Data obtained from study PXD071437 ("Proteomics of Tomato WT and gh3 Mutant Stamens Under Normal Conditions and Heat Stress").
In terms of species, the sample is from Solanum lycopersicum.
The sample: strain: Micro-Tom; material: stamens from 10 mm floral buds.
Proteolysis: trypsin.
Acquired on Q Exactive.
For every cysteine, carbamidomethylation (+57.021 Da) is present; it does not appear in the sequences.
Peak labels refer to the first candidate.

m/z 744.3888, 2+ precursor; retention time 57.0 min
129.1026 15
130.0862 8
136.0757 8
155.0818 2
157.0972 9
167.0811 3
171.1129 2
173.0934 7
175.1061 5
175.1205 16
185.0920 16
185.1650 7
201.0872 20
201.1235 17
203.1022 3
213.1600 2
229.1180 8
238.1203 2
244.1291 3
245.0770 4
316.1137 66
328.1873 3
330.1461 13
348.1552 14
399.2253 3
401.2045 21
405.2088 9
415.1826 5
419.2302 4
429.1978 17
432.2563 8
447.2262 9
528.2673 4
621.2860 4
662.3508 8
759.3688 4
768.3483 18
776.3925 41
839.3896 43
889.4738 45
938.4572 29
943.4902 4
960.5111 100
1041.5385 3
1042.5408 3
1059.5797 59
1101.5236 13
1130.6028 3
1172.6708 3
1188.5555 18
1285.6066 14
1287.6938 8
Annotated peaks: 171.1129 [VA internal]; 173.0934 [a2]; 175.1205 [y1]; 185.1650 [IV-CO internal]; 201.0872 [b2]; 201.1235 [DI-CO internal]; 213.1600 [IV internal]; 229.1180 [DI internal]; 245.0770 [ED internal]; 316.1137 [b3]; 328.1873 [DIV internal]; 399.2253 [DIVA internal]; 401.2045 [a4]; 429.1978 [b4]; 432.2563 [y4]; 528.2673 [b5]; 662.3508 [y6]; 759.3688 [y7-NH3]; 776.3925 [y7]; 889.4738 [y8]; 943.4902 [y9-NH3]; 960.5111 [y9]; 1059.5797 [y10]; 1172.6708 [y11]; 1287.6938 [y12]
Best hit: AEDIVAINTESAVR
Chance of being right: 99%
Modified residues: none | Chemical formula: C62H106N18O24 | Calculated monoisotopic mass: 1486.7627 Da | Mass error: +0.2 ppm | Bonds covered: 9 of 13 | Protein match: Pectate lyase superfamily protein domain-containing protein (A0A3Q7HTZ6) | Residues: 400-413 | Organism: Solanum lycopersicum | Measured neutral mass: 1486.763 Da | Order taken from the database: A1-E2, T9-E10, S11-V13